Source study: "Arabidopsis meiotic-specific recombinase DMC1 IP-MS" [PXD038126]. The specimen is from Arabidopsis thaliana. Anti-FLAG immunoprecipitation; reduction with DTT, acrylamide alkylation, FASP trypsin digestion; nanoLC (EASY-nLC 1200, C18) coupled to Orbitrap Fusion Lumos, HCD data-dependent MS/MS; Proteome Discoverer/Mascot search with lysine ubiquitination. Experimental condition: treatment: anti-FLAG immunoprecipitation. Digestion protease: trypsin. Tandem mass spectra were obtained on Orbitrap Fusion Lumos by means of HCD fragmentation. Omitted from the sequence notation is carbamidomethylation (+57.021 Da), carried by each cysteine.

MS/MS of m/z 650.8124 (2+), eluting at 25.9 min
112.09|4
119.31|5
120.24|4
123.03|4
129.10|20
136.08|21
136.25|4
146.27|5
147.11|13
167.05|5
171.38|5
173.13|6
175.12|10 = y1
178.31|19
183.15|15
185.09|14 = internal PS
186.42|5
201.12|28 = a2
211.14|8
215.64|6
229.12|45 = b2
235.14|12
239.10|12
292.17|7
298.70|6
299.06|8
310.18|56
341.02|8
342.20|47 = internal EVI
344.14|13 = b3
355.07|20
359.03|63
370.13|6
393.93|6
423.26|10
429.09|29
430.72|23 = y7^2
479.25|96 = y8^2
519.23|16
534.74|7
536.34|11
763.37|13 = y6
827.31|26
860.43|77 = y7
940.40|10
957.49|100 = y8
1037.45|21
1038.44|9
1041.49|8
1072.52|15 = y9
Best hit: VEDPPSCEVIR
Confidence: 99%
Modified residues: only the fixed ones
Monoisotopic mass: 1299.6129 Da
Precursor mass error: -2.0 ppm
Bond coverage: 5 of 10
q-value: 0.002
Observed mass: 1299.610 Da